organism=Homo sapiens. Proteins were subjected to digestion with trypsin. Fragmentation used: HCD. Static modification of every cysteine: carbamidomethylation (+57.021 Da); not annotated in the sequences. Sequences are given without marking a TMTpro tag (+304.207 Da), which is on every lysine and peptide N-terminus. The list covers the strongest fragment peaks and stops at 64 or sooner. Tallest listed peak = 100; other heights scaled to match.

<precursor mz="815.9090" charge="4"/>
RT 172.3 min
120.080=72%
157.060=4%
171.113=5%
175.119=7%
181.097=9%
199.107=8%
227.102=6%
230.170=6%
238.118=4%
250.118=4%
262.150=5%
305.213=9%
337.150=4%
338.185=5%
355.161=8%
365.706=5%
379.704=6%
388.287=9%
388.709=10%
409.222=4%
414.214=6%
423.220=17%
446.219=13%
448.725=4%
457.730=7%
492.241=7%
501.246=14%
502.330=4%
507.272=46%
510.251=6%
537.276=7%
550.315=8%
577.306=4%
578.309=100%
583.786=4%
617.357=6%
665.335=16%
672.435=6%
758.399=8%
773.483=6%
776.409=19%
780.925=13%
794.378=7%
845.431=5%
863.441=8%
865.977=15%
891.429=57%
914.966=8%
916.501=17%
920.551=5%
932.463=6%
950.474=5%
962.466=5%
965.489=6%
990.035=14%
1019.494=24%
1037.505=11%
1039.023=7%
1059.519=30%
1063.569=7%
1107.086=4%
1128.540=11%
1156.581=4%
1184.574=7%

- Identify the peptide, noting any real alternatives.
  - SDAPTSSSFFTGLKS[+79.9663]PAPEQFQSR: 99%

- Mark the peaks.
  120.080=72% imm(F)
157.060=4% ?
171.113=5% int(GL)
175.119=7% y(1)+
181.097=9% int(PT-H2O)
199.107=8% int(PT)
227.102=6% int(PE)
230.170=6% ?
238.118=4% ?
250.118=4% ?
262.150=5% y(2)+
305.213=9% intact tag
337.150=4% int(PEQ-H2O)
338.185=5% ?
355.161=8% int(PEQ)
365.706=5% ?
379.704=6% ?
388.287=9% ?
388.709=10% ?
409.222=4% ?
414.214=6% ?
423.220=17% ?
446.219=13% y(7)++
448.725=4% ?
457.730=7% ?
492.241=7% ?
501.246=14% ?
502.330=4% ?
507.272=46% b(2)+
510.251=6% ?
537.276=7% y(4)+
550.315=8% a(3)+
577.306=4% ?
578.309=100% b(3)+
583.786=4% ?
617.357=6% ?
665.335=16% y(5)+
672.435=6% ?
758.399=8% b(5)-H2O+
773.483=6% ?
776.409=19% b(5)+
780.925=13% y(11)-H3PO4++
794.378=7% y(6)+
845.431=5% b(6)-H2O+
863.441=8% b(6)+
865.977=15% y(13)-H3PO4++
891.429=57% y(7)+
914.966=8% y(13)++
916.501=17% y(14)-H3PO4++
920.551=5% ?
932.463=6% b(7)-H2O+
950.474=5% b(7)+
962.466=5% y(8)+
965.489=6% y(14)++
990.035=14% y(15)-H3PO4++
1019.494=24% b(8)-H2O+
1037.505=11% b(8)+
1039.023=7% y(15)++
1059.519=30% y(9)+
1063.569=7% y(16)-H3PO4++
1107.086=4% y(17)-H3PO4++
1128.540=11% y(10)-H3PO4+
1156.581=4% a(9)+
1184.574=7% b(9)+

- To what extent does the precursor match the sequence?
  Calculated m/z: 815.9085; error: +0.7 ppm.

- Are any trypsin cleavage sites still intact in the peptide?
  missed=1; after K14.

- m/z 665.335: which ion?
  m/z 665.335 = y(5)+; the last 5 residues (QFQSR), charge 1+.